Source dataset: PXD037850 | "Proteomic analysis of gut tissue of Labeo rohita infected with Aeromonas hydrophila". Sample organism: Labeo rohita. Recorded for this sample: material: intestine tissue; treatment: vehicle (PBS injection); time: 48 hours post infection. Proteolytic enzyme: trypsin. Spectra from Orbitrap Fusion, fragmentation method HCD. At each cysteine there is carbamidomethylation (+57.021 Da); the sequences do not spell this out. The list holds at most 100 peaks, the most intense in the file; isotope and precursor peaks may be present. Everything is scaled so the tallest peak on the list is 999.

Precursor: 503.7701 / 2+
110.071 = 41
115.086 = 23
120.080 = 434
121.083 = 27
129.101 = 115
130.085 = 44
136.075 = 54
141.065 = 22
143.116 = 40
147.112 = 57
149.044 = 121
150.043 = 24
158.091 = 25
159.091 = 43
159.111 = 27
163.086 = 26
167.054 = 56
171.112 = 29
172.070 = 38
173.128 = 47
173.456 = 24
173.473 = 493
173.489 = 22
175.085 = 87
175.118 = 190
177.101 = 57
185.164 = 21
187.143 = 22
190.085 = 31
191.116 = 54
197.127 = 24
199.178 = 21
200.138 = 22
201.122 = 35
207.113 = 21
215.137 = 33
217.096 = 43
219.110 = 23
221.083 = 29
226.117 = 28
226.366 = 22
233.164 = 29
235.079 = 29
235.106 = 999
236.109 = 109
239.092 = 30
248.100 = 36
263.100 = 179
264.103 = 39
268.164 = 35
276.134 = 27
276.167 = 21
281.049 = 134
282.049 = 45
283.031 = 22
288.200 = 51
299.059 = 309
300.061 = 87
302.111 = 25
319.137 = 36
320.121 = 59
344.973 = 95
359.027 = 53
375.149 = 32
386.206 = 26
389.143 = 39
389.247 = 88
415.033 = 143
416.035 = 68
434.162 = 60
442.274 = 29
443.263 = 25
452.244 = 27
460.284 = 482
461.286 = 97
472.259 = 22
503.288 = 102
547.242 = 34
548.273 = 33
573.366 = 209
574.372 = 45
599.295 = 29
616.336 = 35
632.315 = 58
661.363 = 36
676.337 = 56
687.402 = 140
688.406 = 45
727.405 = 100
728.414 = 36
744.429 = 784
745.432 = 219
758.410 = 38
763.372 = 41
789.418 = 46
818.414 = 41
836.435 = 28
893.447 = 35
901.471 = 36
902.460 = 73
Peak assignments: 175.118 [y1]; 288.200 [y2]; 389.247 [y3]; 460.284 [y4]; 573.366 [y5]; 687.402 [y6]; 744.429 [y7]; 263.100 [b2]; 320.121 [b3]; 434.162 [b4]; 547.242 [b5]; 158.091 [y1-NH3]; 442.274 [y4-H2O]; 727.405 [y7-NH3]; 302.111 [b3-H2O]; 235.106 [a2]; 172.070 [internal GN]; 187.143 [internal TL-CO]; 197.127 [internal TL-H2O]; 215.137 [internal TL]; 319.137 [internal FGN]; 120.080 [imm F]; 121.083 [imm F M+1]; 236.109 [a2 M+1]; 264.103 [b2 M+1]; 461.286 [y4 M+1]; 574.372 [y5 M+1]; 688.406 [y6 M+1]; 728.414 [y7-NH3 M+1]; 745.432 [y7 M+1]
Best hit: DFGNIATLR - 99%
Elemental formula: C44H71N13O14
Theoretical neutral mass: 1005.5243 Da
Precursor error: +1.3 ppm
Explained intensity: 55%
Source protein: Mimecan (ROHU_022966, A0A498MSQ5)
Observed mass: 1005.526 Da